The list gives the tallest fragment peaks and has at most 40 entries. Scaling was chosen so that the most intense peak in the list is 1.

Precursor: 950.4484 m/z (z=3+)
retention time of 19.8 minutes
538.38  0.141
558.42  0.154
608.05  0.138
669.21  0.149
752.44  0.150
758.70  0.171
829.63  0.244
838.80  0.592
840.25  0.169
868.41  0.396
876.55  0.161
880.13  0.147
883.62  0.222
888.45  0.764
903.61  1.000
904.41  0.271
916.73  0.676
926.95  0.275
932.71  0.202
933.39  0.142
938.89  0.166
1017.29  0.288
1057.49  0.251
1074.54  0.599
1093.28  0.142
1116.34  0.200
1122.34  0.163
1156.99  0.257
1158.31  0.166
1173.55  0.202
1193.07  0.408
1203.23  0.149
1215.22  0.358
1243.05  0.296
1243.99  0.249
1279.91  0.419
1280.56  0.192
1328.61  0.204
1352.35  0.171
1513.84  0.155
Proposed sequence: C[+57.0215]ISEVQAN[+0.9840]NVVLGQYVGNPDGEGEATK
ID confidence: unlikely
Alternatives: C[+57.0215]ISEVQ[+0.9840]ANNVVLGQYVGNPDGEGEATK - unlikely; C[+57.0215]ISEVQANN[+0.9840]VVLGQYVGNPDGEGEATK - unlikely
Localization is not certain.
Protein: Glucose-6-phosphate 1-dehydrogenase (G6PD, P11413); Residues: 294-320; Species: Homo sapiens
Ions assigned (first sequence): 669.21 -> y13²⁺, 752.44 -> y15-H2O²⁺, 838.80 -> b15²⁺, 888.45 -> b16²⁺, 903.61 -> y9, 916.73 -> y18²⁺ or b17²⁺, 1017.29 -> y10 or b9, 1057.49 -> y11-NH3, 1074.54 -> y11, 1116.34 -> b10, 1173.55 -> y12, 1328.61 -> b12, 1352.35 -> b26²⁺, 1513.84 -> b14

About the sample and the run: The sample was sourced from Homo sapiens. The sample: strain: HEK293T; material: Flag-immunopurified G6PD from cells; genotype: G6PD site-specific acetyl-lysine K408; extract: in-gel trypsin digest of G6PD band. Proteolysis: trypsin. Precursors were fragmented using CID; instrument: LTQ Orbitrap. Fragment m/z values are accurate only to about 0.5.